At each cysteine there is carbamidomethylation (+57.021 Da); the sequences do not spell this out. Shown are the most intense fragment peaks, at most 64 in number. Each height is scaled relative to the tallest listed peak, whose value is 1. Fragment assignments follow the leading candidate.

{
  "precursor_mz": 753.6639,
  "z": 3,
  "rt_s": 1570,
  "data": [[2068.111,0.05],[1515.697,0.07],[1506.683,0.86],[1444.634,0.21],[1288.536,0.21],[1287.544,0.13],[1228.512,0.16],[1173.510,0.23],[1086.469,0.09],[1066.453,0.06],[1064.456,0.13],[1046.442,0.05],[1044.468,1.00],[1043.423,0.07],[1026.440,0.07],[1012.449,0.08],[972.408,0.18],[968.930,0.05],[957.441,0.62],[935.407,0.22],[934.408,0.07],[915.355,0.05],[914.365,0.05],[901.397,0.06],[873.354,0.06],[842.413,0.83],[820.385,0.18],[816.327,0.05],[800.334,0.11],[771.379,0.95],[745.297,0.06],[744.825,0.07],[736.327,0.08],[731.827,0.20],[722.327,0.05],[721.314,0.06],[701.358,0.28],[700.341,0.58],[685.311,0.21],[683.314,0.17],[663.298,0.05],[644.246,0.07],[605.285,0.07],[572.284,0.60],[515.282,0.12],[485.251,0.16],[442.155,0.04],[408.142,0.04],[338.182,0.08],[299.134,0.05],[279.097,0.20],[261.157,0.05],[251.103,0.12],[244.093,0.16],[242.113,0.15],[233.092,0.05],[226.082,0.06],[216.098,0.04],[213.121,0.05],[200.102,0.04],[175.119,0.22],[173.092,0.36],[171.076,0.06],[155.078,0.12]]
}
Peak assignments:
- 1044.468: y9
- 771.379: y6
- 842.413: y7
- 957.441: y8
- 572.284: y4
- 700.341: y5
- 173.092: b2
- 1173.510: y10
- 175.119: y1
- 685.311: y12-NH3 2+
- 1288.536: y11 M+1
- 972.408: b11
- 683.314: y5-NH3
- 485.251: y3
- 244.093: internal NE
- 242.113: b3-H2O
- 1287.544: y11
- 155.078: b2-H2O
- 1086.469: b12
- 338.182: y2
- 873.354: b10
- 226.082: internal NE-H2O
- 745.297: b8
- 299.134: b4-H2O
- 722.327: y13 2+
- 816.327: b9
- 200.102: internal AQ
- 216.098: internal QS
Possible sequences: {"ATSGM(+15.99)GSHAGVNESDAAQSFYR": "99%"}
Modified residues: oxidation on M5
Molecular formula: C92H139N29O36S
Error: +1.8 ppm

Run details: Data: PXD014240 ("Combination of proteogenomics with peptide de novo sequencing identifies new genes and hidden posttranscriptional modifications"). The sample is from Sordaria macrospora. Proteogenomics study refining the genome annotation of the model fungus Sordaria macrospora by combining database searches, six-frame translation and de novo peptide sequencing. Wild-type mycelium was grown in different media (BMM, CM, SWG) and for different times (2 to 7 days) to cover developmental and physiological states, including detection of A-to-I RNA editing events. Recorded for this sample: strain: R19027 (wild type); genotype: wild type; genome: PRJNA391581; material: mycelium; time: 7 days; medium: BMM liquid medium; method: trypsin digestion, pH 8. Digestion: trypsin.